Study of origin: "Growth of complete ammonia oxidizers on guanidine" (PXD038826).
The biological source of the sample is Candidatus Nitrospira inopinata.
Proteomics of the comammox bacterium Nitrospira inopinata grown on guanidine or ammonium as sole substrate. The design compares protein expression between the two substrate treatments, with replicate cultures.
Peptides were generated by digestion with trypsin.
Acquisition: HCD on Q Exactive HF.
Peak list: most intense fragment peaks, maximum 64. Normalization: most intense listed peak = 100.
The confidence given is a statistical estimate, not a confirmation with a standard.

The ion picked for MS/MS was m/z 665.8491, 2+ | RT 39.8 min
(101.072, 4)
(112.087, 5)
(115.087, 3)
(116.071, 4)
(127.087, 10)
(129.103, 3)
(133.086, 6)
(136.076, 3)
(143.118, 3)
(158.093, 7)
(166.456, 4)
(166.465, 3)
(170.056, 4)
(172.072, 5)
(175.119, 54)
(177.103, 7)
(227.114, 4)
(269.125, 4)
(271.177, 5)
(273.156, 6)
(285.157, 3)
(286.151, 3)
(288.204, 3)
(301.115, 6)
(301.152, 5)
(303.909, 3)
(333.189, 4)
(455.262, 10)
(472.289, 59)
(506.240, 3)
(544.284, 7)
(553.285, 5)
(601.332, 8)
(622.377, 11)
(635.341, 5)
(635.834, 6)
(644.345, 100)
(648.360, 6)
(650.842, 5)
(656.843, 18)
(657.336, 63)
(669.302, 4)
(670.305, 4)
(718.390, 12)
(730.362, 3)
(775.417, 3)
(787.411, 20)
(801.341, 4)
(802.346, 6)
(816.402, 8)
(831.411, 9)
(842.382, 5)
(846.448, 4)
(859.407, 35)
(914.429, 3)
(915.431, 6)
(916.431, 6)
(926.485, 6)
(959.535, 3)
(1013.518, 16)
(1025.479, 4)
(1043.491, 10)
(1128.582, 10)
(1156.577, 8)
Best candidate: [Carbamyl]-SGLSRWEPSLR - 85%
Modifications: carbamylation on the N-terminus | Formula: C57H91N19O18 | Calculated mass: 1329.6789 Da | Backbone bonds with an ion: 6 of 10 | Neutral mass: 1329.684 Da
Peak labels:
(101.072, 4) [none]
(112.087, 5) [Imm-R-17]
(115.087, 3) [none]
(116.071, 4) [none]
(127.087, 10) [none]
(129.103, 3) [none]
(133.086, 6) [none]
(136.076, 3) [none]
(143.118, 3) [none]
(158.093, 7) [y(1)-17]
(166.456, 4) [none]
(166.465, 3) [none]
(170.056, 4) [b(2)-18]
(172.072, 5) [none]
(175.119, 54) [y(1)]
(177.103, 7) [none]
(227.114, 4) [none]
(269.125, 4) [none]
(271.177, 5) [y(2)-17]
(273.156, 6) [a(3)]
(285.157, 3) [none]
(286.151, 3) [none]
(288.204, 3) [y(2)]
(301.115, 6) [none]
(301.152, 5) [b(3)]
(303.909, 3) [none]
(333.189, 4) [none]
(455.262, 10) [y(4)-17]
(472.289, 59) [y(4)]
(506.240, 3) [none]
(544.284, 7) [b(5)]
(553.285, 5) [none]
(601.332, 8) [y(5)]
(622.377, 11) [none]
(635.341, 5) [none]
(635.834, 6) [none]
(644.345, 100) [none]
(648.360, 6) [none]
(650.842, 5) [none]
(656.843, 18) [precursor-18(2+)]
(657.336, 63) [precursor-17(2+)]
(669.302, 4) [none]
(670.305, 4) [none]
(718.390, 12) [none]
(730.362, 3) [b(6)]
(775.417, 3) [none]
(787.411, 20) [y(6)]
(801.341, 4) [none]
(802.346, 6) [none]
(816.402, 8) [none]
(831.411, 9) [a(7)]
(842.382, 5) [b(7)-17]
(846.448, 4) [none]
(859.407, 35) [b(7)]
(914.429, 3) [none]
(915.431, 6) [none]
(916.431, 6) [none]
(926.485, 6) [y(7)-17]
(959.535, 3) [none]
(1013.518, 16) [y(8)-17]
(1025.479, 4) [b(9)-18]
(1043.491, 10) [b(9)]
(1128.582, 10) [a(10)]
(1156.577, 8) [b(10)]